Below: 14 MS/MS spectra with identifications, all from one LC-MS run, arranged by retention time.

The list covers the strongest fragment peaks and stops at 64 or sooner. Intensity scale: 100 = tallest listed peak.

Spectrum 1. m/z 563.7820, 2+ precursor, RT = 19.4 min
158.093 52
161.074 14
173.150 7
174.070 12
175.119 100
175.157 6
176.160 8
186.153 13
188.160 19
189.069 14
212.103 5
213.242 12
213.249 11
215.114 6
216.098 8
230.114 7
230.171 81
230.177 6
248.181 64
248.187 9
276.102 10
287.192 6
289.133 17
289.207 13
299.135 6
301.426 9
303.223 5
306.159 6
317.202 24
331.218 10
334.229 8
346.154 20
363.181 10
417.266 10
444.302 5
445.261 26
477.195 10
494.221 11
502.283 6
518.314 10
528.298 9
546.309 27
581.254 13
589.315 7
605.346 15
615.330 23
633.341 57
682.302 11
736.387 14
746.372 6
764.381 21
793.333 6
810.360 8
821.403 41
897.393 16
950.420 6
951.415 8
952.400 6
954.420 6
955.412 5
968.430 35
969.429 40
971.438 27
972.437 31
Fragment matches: 158.093 y1-NH3; 161.074 int. MG-CO; 175.119 y1; 189.069 int. MG; 212.103 int. QT-H2O; 230.114 int. QT; 230.171 whole tag; 276.102 int. SMG; 289.133 y2-NH3; 289.207 a1; 306.159 y2; 317.202 b1; 346.154 y3-NH3; 363.181 y3; 417.266 a2; 445.261 b2; 477.195 y4-NH3; 494.221 y4; 518.314 a3; 528.298 b3-H2O; 546.309 b3; 581.254 y5; 605.346 a4; 615.330 b4-H2O; 633.341 b4; 682.302 y6; 736.387 a5; 746.372 b5-H2O; 764.381 b5; 793.333 y7-NH3; 810.360 y7; 821.403 b6
Best candidate: (tmt)-SQTSMGMR
ID confidence: 0.99
Calculated mass: 1125.5474 Da
Stretches of unproven order: none

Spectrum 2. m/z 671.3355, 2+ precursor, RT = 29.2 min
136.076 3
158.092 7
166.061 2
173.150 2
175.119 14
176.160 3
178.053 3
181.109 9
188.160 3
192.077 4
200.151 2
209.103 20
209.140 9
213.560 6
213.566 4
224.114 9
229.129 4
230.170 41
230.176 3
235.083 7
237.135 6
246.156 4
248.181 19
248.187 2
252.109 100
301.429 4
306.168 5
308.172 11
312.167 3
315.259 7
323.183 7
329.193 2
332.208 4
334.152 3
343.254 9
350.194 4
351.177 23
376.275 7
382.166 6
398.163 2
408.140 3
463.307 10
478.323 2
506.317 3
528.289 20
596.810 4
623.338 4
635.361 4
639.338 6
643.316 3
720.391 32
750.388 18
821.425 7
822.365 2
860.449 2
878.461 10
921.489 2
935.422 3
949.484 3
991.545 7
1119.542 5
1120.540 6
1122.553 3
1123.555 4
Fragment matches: 136.076 imm Y; 158.092 y1-NH3; 175.119 y1; 229.129 y2-NH3; 230.170 whole tag; 246.156 y2; 315.259 a1; 329.193 y3-CH4SO; 343.254 b1; 478.323 a2; 506.317 b2; 528.289 y5-CH4SO; 635.361 b3; 639.338 p-CH4SO^2; 643.316 y6-CH4SO; 750.388 b4; 821.425 b5; 921.489 a6; 935.422 y8-CH4SO; 949.484 b6
Best candidate: (tmt)-LYEDAQM(ox)AR
ID confidence: 0.99
Calculated mass: 1340.6597 Da
Stretches of unproven order: none

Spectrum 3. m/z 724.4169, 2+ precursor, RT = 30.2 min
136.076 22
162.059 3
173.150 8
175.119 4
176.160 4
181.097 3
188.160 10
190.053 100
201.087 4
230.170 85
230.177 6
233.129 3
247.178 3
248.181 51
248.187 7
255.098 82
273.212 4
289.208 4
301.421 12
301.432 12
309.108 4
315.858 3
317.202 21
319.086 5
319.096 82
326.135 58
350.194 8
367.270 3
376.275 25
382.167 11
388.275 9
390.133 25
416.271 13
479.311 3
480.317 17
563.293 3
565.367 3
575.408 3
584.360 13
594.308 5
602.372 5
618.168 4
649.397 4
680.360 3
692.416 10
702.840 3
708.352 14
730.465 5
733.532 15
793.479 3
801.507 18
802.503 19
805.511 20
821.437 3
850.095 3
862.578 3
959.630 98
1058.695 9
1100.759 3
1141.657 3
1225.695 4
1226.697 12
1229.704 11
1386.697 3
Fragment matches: 162.059 a1; 190.053 b1; 230.170 whole tag; 255.098 b2-CH4SO; 319.096 b2; 326.135 b3-CH4SO; 376.275 y1; 390.133 b3; 480.317 y4^2; 565.367 y6^2; 584.360 int. PEK(tmt); 692.416 p-CH4SO^2; 733.532 y2; 862.578 y3; 959.630 y4; 1058.695 y5
Best candidate: (ac)-M(ox)EAVPEK(tmt)K(tmt)
ID confidence: 0.99
Calculated mass: 1446.8158 Da
Stretches of unproven order: none

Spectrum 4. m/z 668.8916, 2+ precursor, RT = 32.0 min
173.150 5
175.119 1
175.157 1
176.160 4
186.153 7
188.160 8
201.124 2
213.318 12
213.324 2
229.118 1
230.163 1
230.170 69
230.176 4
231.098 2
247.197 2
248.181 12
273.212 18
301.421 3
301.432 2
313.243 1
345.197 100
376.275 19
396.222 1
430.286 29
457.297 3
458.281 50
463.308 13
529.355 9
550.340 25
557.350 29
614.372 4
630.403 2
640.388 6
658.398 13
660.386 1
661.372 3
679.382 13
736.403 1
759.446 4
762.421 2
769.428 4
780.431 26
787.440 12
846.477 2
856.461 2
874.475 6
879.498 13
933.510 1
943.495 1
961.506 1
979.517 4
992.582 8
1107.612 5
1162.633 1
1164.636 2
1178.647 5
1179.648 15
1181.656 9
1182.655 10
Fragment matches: 201.124 int. VT; 230.170 whole tag; 231.098 int. TE; 345.197 b1; 376.275 y1; 430.286 a2; 458.281 b2; 463.308 y2; 529.355 a3; 550.340 y3; 557.350 b3; 630.403 a4; 640.388 b4-H2O; 658.398 b4; 661.372 y4-H2O; 679.382 y4; 759.446 a5; 762.421 y5-H2O; 769.428 b5-H2O; 780.431 y5; 787.440 b5; 846.477 a6; 856.461 b6-H2O; 874.475 b6; 879.498 y6; 933.510 a7; 943.495 b7-H2O; 961.506 b7; 992.582 y7
Best candidate: (tmt)-DIVTESSK(tmt)
ID confidence: 0.99
Calculated mass: 1335.7651 Da
Stretches of unproven order: none

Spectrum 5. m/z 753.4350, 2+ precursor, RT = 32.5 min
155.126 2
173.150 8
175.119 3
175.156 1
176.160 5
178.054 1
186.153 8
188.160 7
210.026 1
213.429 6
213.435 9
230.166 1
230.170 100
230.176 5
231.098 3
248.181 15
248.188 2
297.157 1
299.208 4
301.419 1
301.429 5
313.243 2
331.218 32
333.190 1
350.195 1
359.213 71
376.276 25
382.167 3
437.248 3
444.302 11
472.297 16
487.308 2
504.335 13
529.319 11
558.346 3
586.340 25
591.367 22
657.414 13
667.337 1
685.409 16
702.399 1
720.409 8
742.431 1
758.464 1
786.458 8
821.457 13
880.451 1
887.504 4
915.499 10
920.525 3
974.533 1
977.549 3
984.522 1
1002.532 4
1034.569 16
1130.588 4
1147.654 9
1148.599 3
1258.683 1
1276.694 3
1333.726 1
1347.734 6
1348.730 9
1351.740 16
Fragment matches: 230.170 whole tag; 231.098 int. TE; 331.218 a1; 359.213 b1; 376.276 y1; 444.302 a2; 472.297 b2; 487.308 y2-NH3; 504.335 y2; 529.319 b3; 558.346 a4; 586.340 b4; 591.367 y3; 657.414 a5; 685.409 b5; 702.399 y4-H2O; 720.409 y4; 758.464 a6; 786.458 b6; 821.457 y5; 887.504 a7; 915.499 b7; 920.525 y6; 974.533 a8; 977.549 y7; 984.522 b8-H2O; 1002.532 b8; 1034.569 y8; 1130.588 b9; 1147.654 y9
Best candidate: (tmt)-EIGGVTESQK(tmt)
ID confidence: 0.99
Calculated mass: 1504.8503 Da
Stretches of unproven order: none

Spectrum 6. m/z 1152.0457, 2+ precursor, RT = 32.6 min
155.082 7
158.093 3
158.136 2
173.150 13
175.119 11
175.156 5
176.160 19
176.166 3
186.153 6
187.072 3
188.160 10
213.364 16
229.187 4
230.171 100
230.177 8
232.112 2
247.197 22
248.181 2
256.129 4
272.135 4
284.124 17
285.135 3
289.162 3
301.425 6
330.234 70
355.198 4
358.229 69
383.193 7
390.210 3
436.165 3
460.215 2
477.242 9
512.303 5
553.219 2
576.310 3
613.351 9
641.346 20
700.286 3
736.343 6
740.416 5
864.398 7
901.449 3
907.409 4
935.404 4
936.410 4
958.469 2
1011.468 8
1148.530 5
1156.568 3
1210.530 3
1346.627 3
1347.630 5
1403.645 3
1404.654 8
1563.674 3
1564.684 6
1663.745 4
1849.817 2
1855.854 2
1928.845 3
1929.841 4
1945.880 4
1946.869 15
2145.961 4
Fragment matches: 155.082 int. PG; 158.093 y1-NH3; 175.119 y1; 187.072 int. GE; 230.171 whole tag; 256.129 int. GPT; 272.135 y2-NH3; 284.124 int. PGE; 285.135 int. HF; 289.162 y2; 330.234 a1; 358.229 b1; 383.193 int. PGEV; 390.210 y3; 436.165 int. FQC(cam); 460.215 y4-NH3; 477.242 y4; 512.303 b3; 576.310 y5; 613.351 a4; 641.346 b4; 736.343 y6; 740.416 b5; 864.398 y7; 1011.468 y8; 1148.530 y9; 1346.627 y11; 1403.645 y12; 1563.674 y13; 1928.845 y17-NH3; 1929.841 y17-NH3 M+1; 1945.880 y17
Best candidate: (tmt)-QPGEVC(cam)GPTHFQC(cam)VSTNR
ID confidence: 0.99
Calculated mass: 2302.0786 Da
Stretches of unproven order: P2-G3, P8-T9

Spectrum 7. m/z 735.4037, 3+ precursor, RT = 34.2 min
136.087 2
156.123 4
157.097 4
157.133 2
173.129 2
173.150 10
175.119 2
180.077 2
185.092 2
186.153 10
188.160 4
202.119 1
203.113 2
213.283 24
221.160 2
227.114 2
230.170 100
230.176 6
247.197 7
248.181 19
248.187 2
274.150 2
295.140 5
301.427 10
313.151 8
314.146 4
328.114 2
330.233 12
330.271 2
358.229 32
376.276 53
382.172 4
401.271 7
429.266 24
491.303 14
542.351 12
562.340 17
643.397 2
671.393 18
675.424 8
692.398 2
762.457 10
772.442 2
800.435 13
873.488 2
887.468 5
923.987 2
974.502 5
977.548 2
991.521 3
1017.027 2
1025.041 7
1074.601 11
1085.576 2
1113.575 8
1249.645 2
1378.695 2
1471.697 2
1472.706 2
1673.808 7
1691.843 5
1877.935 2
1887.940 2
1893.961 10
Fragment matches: 157.097 int. PS-CO; 185.092 int. PS; 230.170 whole tag; 295.140 int. PSQ-H2O; 313.151 int. PSQ; 330.233 a1; 358.229 b1; 376.276 y1; 401.271 a2; 429.266 b2; 491.303 y2; 542.351 b3; 562.340 y3; 643.397 a4; 671.393 b4; 675.424 y4; 762.457 y5; 772.442 a5; 800.435 b5; 873.488 y6-NH3; 887.468 b6; 923.987 y15^2; 974.502 b7; 977.548 y7; 1074.601 y8; 1113.575 b8-NH3
Best candidate: (tmt)-QALEESSRPSQSLADK(tmt)
ID confidence: 0.99
Calculated mass: 2203.1850 Da
Stretches of unproven order: S10-Q11

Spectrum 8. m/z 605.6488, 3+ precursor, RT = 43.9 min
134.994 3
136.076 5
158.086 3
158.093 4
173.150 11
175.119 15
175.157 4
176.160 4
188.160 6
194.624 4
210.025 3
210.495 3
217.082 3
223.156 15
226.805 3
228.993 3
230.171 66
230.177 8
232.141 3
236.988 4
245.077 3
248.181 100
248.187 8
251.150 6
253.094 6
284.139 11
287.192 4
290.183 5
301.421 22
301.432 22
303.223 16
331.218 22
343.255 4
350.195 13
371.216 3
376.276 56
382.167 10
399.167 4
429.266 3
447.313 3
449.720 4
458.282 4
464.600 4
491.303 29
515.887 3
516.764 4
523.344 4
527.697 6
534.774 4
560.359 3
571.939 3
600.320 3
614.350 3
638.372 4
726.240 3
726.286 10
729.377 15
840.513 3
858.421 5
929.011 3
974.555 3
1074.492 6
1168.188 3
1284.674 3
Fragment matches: 230.171 whole tag; 303.223 a1; 331.218 b1; 376.276 y1; 399.167 int. PWD; 491.303 y2; 614.350 b3; 729.377 b4; 858.421 b5; 1074.492 b7
Best candidate: (tmt)-TPWDETDHIDK(tmt)
ID confidence: 0.99
Calculated mass: 1813.9252 Da
Stretches of unproven order: P2-W3, T6-D7, H8-I9

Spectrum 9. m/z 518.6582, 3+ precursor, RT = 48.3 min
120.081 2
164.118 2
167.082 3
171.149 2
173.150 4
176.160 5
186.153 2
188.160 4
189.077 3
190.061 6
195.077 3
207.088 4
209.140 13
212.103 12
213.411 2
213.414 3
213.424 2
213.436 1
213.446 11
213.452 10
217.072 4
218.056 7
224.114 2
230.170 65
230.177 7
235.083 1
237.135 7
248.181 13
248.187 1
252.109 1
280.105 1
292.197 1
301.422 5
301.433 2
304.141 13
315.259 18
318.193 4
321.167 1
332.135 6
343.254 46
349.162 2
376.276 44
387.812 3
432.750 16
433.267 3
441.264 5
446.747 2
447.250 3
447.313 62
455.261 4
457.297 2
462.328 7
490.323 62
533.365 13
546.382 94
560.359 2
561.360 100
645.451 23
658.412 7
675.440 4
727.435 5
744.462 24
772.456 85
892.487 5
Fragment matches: 120.081 imm F; 209.140 int. HV-CO; 212.103 int. PN; 224.114 int. NH-CO; 230.170 whole tag; 237.135 int. HV; 252.109 int. NH; 315.259 a1; 343.254 b1; 349.162 int. PNH; 376.276 y1; 446.747 b6-NH3^2; 447.313 y2; 455.261 b6^2; 462.328 a2; 490.323 b2; 533.365 a3; 546.382 y3; 561.360 b3; 645.451 y4; 658.412 b4; 744.462 a5; 772.456 b5; 892.487 b6-NH3
Best candidate: (tmt)-IFAPNHVVAK(tmt)
ID confidence: 0.99
Calculated mass: 1552.9495 Da
Stretches of unproven order: none

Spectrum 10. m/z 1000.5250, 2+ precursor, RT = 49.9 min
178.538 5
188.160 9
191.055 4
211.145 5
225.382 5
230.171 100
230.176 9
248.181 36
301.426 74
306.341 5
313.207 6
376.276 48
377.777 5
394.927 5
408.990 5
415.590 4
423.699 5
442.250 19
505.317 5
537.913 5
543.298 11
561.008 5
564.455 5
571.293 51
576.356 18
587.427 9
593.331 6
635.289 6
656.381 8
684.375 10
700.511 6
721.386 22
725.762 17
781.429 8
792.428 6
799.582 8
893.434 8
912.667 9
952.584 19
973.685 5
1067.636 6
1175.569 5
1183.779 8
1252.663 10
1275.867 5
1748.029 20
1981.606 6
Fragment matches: 230.171 whole tag; 376.276 y1; 442.250 b2-CH4SO; 505.317 y2; 571.293 b3-CH4SO; 576.356 y3; 635.289 b3; 684.375 b4-CH4SO; 781.429 b5-CH4SO; 792.428 y5; 1252.663 y9
Best candidate: (tmt)-M(ox)EELPVYTSEAEK(tmt)
ID confidence: 0.90
Calculated mass: 1999.0226 Da
Stretches of unproven order: M1-E3, P5-T8, S9-E10

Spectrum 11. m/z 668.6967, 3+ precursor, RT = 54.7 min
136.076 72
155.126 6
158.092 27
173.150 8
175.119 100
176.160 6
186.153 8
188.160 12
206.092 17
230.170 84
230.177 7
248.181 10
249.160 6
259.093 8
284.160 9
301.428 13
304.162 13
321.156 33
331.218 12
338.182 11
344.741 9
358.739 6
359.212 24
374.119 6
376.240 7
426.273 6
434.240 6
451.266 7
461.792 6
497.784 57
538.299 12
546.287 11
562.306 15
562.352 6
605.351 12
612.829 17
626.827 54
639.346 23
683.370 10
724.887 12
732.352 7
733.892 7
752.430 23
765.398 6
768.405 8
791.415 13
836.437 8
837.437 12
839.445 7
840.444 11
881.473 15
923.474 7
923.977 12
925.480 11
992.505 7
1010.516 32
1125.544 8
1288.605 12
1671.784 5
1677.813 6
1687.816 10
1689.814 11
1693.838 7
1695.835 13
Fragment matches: 136.076 imm Y; 158.092 y1-NH3; 175.119 y1; 230.170 whole tag; 259.093 int. EE; 321.156 y2-NH3; 331.218 a1; 338.182 y2; 358.739 b2^2; 359.212 b1; 374.119 int. DEE; 434.240 y3-NH3; 451.266 y3; 497.784 b4^2; 538.299 y4; 562.306 b5^2; 626.827 b6^2; 639.346 y5; 683.370 b7^2; 724.887 b8-H2O^2; 733.892 b8^2; 752.430 y6; 765.398 int. K(tmt)YDE; 768.405 b9-H2O^2; 881.473 y7; 992.505 y8-H2O; 1010.516 y8; 1125.544 y9; 1288.605 y10
Best candidate: (tmt)-EK(tmt)YDEEITSLYR
ID confidence: 0.99
Calculated mass: 2003.0617 Da
Stretches of unproven order: none

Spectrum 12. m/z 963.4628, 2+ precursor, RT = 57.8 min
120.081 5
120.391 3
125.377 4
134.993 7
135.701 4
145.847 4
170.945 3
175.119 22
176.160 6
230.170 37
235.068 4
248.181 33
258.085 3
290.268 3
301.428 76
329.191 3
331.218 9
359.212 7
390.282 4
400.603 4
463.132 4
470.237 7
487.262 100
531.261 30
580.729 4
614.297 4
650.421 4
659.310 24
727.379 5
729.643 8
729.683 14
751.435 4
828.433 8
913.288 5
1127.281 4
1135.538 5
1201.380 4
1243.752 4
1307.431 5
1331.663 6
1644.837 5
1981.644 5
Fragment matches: 120.081 imm F; 175.119 y1; 230.170 whole tag; 331.218 a1; 359.212 b1; 470.237 y5-NH3; 487.262 y5; 531.261 b3; 614.297 b4-CH4SO; 659.310 y7; 727.379 b5-CH4SO; 828.433 b6-CH4SO; 1135.538 y11; 1331.663 y13-CH4SO
Best candidate: (tmt)-EGDM(ox)LTLFDGDGPSAR
ID confidence: 0.90
Calculated mass: 1924.9039 Da
Stretches of unproven order: G2-D3, M4-L5, T6-D9, G10-D11, G12-A15

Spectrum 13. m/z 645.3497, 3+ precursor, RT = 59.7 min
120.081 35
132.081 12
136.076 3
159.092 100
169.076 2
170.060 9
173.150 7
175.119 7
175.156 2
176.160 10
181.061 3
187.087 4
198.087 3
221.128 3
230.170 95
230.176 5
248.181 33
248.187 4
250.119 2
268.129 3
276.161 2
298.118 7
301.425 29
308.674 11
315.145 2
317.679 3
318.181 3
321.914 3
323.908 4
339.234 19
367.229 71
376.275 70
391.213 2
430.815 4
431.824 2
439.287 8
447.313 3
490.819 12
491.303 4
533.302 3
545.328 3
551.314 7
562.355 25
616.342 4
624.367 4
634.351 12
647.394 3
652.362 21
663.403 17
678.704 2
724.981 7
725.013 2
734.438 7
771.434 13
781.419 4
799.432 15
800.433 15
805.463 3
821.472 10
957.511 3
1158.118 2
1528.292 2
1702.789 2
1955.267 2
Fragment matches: 120.081 imm F; 159.092 imm W; 230.170 whole tag; 276.161 b3^2; 315.145 int. WQ; 317.679 b4-H2O^2; 339.234 a1; 367.229 b1; 376.275 y1; 391.213 b5-H2O^2; 533.302 b3-H2O; 545.328 y2-NH3; 551.314 b3; 562.355 y2; 624.367 a4; 634.351 b4-H2O; 652.362 b4; 663.403 y3; 734.438 y4; 771.434 a5; 781.419 b5-H2O; 799.432 b5; 821.472 y5
Best candidate: (tmt)-HPSTFWQSATWK(tmt)
ID confidence: 0.99
Calculated mass: 1933.0252 Da
Stretches of unproven order: P2-S3, W6-Q7

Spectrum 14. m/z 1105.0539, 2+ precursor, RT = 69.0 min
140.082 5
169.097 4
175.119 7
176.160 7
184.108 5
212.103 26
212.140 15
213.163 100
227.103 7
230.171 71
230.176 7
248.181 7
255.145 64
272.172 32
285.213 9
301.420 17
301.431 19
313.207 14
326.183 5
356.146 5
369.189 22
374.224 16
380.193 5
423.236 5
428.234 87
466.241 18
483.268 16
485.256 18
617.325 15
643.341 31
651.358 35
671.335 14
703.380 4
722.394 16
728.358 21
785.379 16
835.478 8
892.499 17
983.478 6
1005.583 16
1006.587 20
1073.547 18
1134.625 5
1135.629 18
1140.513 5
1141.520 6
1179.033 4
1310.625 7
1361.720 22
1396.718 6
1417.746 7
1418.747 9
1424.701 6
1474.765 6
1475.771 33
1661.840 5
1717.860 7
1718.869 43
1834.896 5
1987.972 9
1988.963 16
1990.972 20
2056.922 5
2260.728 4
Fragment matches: 175.119 y1; 212.103 int. GGP; 230.171 whole tag; 255.145 y2-NH3; 272.172 y2; 356.146 int. PEE; 369.189 y3-NH3; 380.193 int. PAPN; 428.234 b2-CH4SO; 466.241 y4-NH3; 483.268 y4; 485.256 b3-CH4SO; 651.358 y6; 671.335 b4-CH4SO; 722.394 y7; 728.358 b5-CH4SO; 785.379 b6-CH4SO; 835.478 y8; 892.499 y9; 1005.583 y10; 1006.587 y10 M+1; 1134.625 y11; 1140.513 b9-CH4SO; 1141.520 b9-CH4SO M+1; 1310.625 b11-CH4SO; 1417.746 y14; 1418.747 y14 M+1; 1474.765 y15; 1717.860 y17
Best candidate: (tmt)-M(ox)DGWGGPEELGLAPAPNPR
ID confidence: 0.99
Calculated mass: 2208.0836 Da
Stretches of unproven order: M1-D2, G3-W4, G6-E8, P14-A15, P16-N17

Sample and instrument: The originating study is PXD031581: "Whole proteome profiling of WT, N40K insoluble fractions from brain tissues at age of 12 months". Source species: Mus musculus. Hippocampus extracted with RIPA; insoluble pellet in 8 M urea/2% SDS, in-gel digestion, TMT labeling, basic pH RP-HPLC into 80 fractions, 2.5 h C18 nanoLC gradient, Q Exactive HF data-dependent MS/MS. Sample conditions: run type: fraction series; material: hippocampus; time: 12 months of age; extract: RIPA-insoluble fraction (8 M urea, 2% SDS); tmt mix: wild type and N40K transgenic; fraction: 34. Peptides were produced with trypsin as the protease. MS2 spectra: HCD, acquired on Q Exactive HF.